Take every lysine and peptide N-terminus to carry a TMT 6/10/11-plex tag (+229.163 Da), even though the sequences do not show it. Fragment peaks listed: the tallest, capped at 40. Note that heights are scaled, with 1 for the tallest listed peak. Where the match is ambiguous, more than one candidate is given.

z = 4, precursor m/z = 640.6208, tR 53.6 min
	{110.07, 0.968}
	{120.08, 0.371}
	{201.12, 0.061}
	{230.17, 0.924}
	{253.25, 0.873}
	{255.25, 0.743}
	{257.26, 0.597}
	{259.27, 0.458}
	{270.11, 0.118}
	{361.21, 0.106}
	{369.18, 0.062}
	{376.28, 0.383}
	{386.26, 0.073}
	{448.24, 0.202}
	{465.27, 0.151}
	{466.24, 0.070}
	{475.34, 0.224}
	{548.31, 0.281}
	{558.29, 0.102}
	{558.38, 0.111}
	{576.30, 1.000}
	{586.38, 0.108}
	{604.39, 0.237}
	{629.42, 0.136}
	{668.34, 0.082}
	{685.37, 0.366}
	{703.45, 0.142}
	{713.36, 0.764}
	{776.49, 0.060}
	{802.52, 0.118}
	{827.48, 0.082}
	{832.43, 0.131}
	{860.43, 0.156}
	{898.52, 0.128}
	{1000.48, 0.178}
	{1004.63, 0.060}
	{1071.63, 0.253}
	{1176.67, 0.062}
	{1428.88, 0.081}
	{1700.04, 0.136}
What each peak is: Imm-H (110.07) | Imm-F (120.08) | int SL (201.12) | whole tag (230.17) | int PGD (270.11) | b1 (361.21) | int PGDV (369.18) | y1 (376.28) | b2 (448.24) | b6++ (466.24) | y2 (475.34) | b11+++ (548.31) | b3-H2O (558.29) | int SLK (558.38) | b3 (576.30) | y3-H2O (586.38) | y3 (604.39) | int ASLK (629.42) | a4 (685.37) | y4 (703.45) | b4 (713.36) | y5 (802.52) | a5 (832.43) | b5 (860.43) | b7-H2O (1000.48) | y8 (1071.63) | y9 (1428.88) | y12 (1700.04)
Putative peptide: MSQHFASLKPGDVVEVK
Conf.: high
Mods: only the fixed ones
Formula: C107[13C]12H194N25[15N]3O31S
Monoisotopic mass: 2558.4499 Da
Mass error: +1.6 ppm
Backbone bonds with an ion: 14 of 16
Protein match: NADH-cytochrome b5 reductase (KIW84_041359, A0A9D4XCF2)
Position in protein: 166-182
Organism: Pisum sativum

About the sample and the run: Species sampled: Lathyrus oleraceus subsp. oleraceus. Conditions of this sample: material: seed protein isolate. Digestion protease: trypsin. Instrument for these spectra: Q Exactive.